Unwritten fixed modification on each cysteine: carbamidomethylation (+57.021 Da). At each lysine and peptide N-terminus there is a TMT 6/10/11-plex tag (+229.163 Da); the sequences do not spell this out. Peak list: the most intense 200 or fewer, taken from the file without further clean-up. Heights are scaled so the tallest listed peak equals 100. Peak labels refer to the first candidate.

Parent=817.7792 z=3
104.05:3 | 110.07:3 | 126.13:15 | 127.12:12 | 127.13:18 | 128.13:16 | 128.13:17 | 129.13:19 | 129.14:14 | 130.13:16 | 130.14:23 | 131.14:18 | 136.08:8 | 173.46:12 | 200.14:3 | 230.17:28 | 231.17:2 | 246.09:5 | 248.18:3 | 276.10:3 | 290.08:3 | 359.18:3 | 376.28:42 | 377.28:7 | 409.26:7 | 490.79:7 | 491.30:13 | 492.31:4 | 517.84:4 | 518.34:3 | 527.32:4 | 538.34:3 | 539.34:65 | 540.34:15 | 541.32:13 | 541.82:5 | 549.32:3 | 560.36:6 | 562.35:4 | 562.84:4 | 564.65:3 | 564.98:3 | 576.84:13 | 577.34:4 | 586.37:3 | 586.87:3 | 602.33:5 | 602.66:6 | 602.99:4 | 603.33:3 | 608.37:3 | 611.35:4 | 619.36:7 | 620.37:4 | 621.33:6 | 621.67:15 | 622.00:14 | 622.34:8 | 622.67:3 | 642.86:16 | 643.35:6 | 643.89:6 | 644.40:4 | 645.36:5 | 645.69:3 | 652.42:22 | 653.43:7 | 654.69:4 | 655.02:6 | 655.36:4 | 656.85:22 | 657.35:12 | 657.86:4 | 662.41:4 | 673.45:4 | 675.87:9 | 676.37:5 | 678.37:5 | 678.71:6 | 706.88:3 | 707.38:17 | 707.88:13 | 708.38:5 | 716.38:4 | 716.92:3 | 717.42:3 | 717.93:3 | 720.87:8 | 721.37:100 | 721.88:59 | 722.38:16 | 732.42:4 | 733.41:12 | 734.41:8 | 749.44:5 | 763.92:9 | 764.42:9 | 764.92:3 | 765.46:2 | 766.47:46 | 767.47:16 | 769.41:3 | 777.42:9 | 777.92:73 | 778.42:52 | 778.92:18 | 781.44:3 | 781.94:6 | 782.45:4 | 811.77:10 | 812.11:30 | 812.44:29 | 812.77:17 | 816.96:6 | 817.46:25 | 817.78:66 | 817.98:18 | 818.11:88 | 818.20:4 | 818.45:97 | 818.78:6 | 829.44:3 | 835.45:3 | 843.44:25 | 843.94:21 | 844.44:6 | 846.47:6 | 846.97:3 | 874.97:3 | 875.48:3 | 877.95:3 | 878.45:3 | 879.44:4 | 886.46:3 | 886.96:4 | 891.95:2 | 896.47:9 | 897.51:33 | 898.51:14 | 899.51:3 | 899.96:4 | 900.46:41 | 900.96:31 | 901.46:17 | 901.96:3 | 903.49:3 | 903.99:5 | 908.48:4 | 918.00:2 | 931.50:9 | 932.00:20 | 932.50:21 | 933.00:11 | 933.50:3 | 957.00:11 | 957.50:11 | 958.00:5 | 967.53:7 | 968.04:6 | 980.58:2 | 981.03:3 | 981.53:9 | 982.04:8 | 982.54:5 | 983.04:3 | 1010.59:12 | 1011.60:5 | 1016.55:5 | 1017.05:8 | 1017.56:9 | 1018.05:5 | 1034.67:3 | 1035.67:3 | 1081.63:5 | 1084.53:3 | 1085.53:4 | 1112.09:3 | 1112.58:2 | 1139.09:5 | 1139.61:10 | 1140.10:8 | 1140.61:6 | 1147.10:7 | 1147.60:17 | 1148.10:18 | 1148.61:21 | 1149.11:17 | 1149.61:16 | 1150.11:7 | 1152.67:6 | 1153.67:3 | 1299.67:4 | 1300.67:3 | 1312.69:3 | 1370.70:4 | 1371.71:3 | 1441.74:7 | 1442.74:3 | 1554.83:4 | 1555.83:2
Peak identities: y1 +K at 376.28, y2 +Y at 539.34, y3 +I at 652.42, y4 +N at 766.47, y5 +M at 897.51, y6 +L at 1010.59, y8 +CE at 1299.67, y9 +A at 1370.70, b3^2 +TKE at 409.26, b4 +Y at 980.58, b4^2 at 490.79, b5 +T at 1081.63, b5^2 at 541.32, b6 +A at 1152.67, b6^2 at 576.84, b7 +C at 1312.69, b7^2 at 656.85, b8 +E at 1441.74, b8^2 at 721.37, b9 +L at 1554.83, b9^2 at 777.92, b10^2 +M at 843.44, b11^2 +N at 900.46, b12^2 +I at 957.00, y4-NH3 at 749.44, b11-NH3^2 at 891.95, precursor-H2O^3 at 811.77, precursor-NH3^3 at 812.11, precursor^3 at 817.78, internal MN at 246.09, internal CE at 290.08, internal LMN at 359.18, imm. M at 104.05, imm. Y at 136.08, intact tag at 230.17, tag reporter at 126.13, tag reporter at 127.12, tag reporter at 127.13, tag reporter at 128.13, tag reporter at 128.13, tag reporter at 129.13, tag reporter at 129.14, tag reporter at 130.13, tag reporter at 130.14, tag reporter at 131.14, intact tag M+1 at 231.17, y1 M+1 at 377.28, y2 M+1 at 540.34, b5^2 M+1 at 541.82, b6^2 M+1 at 577.34, y3 M+1 at 653.43, b7^2 M+1 at 657.35, b7^2 M+2 at 657.86, b8^2 M+1 at 721.88, b8^2 M+2 at 722.38, y4 M+1 at 767.47, b9^2 M+1 at 778.42, b9^2 M+2 at 778.92, precursor-NH3^3 M+1 at 812.44, precursor-NH3^3 M+2 at 812.77, precursor^3 M+1 at 818.11, precursor^3 M+2 at 818.45, precursor^3 M+3 at 818.78, b10^2 M+1 at 843.94, b10^2 M+2 at 844.44, y5 M+1 at 898.51, y5 M+2 at 899.51, b11^2 M+1 at 900.96, b11^2 M+2 at 901.46, b11^2 M+3 at 901.96, b12^2 M+1 at 957.50, b12^2 M+2 at 958.00, y6 M+1 at 1011.60, b6 M+1 at 1153.67, y8 M+1 at 1300.67, y9 M+1 at 1371.71, b8 M+1 at 1442.74, b9 M+1 at 1555.83
Rank 1: TKEYTACELMNIYK, almost certain
Elemental formula: C101[13C]12H182N21[15N]3O31S2; Calculated mass: 2450.3158 Da; Precursor error: -0.0 ppm; Explained intensity: 65%; Bonds covered: 11 of 13; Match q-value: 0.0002; Precursor neutral mass: 2450.316 Da

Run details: The material is from Homo sapiens. The sample: material: sperm from semen; clinical group: normal. Proteins were cut into peptides with trypsin. MS instrument: Orbitrap Fusion | fragmentation: HCD.